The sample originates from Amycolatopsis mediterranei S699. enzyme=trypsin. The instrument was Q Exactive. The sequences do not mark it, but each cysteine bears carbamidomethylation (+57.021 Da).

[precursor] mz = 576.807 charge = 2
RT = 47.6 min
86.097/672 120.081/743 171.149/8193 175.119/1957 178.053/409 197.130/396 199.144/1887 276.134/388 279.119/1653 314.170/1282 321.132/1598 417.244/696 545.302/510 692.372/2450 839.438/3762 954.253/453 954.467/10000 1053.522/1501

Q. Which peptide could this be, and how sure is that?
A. {"VVDFFQIER": 0.99}

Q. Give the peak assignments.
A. y1 175.119, y3 417.244, y4 545.302, y5 692.372, y6 839.438, y7 954.467, y8 1053.522, b2 199.144, b3 314.170, a2 171.149, internal FQ 276.134, Imm-L/I 86.097, Imm-F 120.081

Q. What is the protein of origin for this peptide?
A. Anthranilate synthase component 1 (trpE, A0A9R0NUE7), residues 372 to 380.

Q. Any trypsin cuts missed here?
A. Count: 0.

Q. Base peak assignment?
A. The ion observed at m/z 954.467 is y7. It represents the last 7 residues (DFFQIER), charge 1+.